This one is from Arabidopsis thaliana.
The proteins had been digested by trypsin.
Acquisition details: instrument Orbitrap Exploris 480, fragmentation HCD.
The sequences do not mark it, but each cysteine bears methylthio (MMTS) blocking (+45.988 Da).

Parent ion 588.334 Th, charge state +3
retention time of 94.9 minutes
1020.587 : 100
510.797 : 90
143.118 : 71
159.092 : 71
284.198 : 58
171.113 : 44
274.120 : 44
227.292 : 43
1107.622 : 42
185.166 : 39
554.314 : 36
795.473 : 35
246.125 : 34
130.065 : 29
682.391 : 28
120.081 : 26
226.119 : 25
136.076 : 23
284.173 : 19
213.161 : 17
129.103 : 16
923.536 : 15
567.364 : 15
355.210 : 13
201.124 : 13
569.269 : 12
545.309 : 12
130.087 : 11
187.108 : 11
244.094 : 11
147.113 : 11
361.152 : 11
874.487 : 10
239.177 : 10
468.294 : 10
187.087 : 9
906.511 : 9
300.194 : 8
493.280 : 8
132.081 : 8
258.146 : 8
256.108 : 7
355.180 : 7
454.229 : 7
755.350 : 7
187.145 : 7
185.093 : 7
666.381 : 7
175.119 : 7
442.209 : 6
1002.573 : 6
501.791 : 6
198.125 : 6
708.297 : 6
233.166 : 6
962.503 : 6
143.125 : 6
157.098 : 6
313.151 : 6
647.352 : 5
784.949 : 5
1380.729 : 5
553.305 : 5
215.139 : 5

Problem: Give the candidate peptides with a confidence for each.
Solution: GLIVSWSPQLDVLAHK
ID confidence: secure

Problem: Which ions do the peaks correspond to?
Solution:
1020.59 y9
510.80 y9++
143.12 a2
159.09 immonium W
284.20 b3
171.11 b2
274.12 int SW
1107.62 y10
185.17 int IV-CO
554.31 y10++
795.47 y7
246.13 int SW-CO
682.39 y6
226.12 int PQ
284.17 y2
213.16 int IV
129.10 y1-H2O
923.54 y8
567.36 y5
355.21 y3
545.31 y10-H2O++
130.09 y1-NH3
187.11 int VS
147.11 y1
361.15 int SWS
468.29 y4
906.51 y8-NH3
300.19 int IVS
256.11 int SW-H2O
454.23 int PQLD
185.09 int SP
666.38 int PQLDVL
1002.57 y9-H2O
501.79 y9-H2O++
198.13 int PQ-CO
157.10 int SP-CO
313.15 int SPQ
647.35 y11++
1380.73 y12

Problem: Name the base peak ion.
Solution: m/z 1020.587 is assigned as y9, that is, the last 9 residues (PQLDVLAHK), charge 1+.

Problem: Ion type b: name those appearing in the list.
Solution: b2 and b3.

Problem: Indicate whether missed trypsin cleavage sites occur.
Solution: No site was missed.